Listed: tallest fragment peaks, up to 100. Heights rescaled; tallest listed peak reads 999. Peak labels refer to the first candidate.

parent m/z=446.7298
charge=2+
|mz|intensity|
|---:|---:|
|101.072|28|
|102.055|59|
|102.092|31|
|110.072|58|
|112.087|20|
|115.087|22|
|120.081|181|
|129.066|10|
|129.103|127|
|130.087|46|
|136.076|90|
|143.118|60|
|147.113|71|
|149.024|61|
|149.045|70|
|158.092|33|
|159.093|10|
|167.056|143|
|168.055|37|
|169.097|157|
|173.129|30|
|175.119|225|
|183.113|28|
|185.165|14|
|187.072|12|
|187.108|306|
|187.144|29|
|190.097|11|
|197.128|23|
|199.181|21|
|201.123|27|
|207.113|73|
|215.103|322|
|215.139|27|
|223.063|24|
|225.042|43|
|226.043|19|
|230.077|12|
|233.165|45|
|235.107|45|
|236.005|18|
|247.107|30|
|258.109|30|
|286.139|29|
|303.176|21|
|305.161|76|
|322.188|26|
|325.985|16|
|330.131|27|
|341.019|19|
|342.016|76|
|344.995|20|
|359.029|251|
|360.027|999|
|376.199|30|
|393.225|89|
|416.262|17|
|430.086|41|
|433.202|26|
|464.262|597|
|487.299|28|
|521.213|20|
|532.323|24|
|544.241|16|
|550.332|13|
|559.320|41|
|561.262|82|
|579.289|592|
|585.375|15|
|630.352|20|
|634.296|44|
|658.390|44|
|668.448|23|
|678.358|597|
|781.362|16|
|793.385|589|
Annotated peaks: [(175.12, "y1 +R"), (322.19, "y2 +F"), (393.23, "y3 +A"), (464.26, "y4 +A"), (579.29, "y5 +D"), (678.36, "y6 +V"), (793.39, "y7 +D"), (215.10, "b2 +VD"), (158.09, "y1-NH3"), (305.16, "y2-NH3"), (376.20, "y3-NH3"), (187.11, "a2"), (187.07, "internal DA"), (258.11, "internal DAA"), (286.14, "internal VDA"), (330.13, "internal DVD"), (112.09, "immonium R-NH3"), (120.08, "immonium F")]
Peptide: VDVDAAFR (0.99)
Modifications: none
Molecular formula: C39H61N11O13
Mass error: +0.0 ppm
Bonds covered: 7 of 7
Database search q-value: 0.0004
Protein: Metacaspase-2 (MCA2, Q585F3)
Precursor neutral mass: 891.445 Da

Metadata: The sample analysed here came from Trypanosoma brucei. The sample: material: cells; time: bloodstream form. Protease: trypsin. Spectrometer: Q Exactive. Processing: isotope clusters collapsed and converted to charge 1; other peaks left as measured.